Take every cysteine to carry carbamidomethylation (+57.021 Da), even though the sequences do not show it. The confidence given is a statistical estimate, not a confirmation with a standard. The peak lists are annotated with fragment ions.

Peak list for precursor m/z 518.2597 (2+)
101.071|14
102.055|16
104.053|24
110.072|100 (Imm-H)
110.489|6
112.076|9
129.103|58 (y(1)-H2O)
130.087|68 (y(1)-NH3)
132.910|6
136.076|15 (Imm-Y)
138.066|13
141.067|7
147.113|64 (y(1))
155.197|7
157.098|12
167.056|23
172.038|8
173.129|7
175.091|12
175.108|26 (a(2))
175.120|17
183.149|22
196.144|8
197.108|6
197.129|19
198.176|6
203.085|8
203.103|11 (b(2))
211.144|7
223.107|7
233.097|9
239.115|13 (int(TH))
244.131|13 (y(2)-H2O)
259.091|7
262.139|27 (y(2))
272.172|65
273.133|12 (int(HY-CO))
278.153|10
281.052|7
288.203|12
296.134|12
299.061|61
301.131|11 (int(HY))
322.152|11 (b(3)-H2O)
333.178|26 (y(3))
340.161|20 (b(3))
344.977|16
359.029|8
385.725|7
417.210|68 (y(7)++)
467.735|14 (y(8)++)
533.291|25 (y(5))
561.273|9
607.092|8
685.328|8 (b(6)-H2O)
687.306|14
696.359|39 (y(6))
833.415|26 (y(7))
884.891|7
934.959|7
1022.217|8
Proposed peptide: TTHYSIADK - 0.99
Share of listed intensity explained: 55% | Precursor neutral mass: 1034.505 Da | Cleavage: one end was not made by the enzyme

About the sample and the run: Digestion enzyme: trypsin. Mass spectrometer: Q Exactive HF. Fragmentation method: HCD.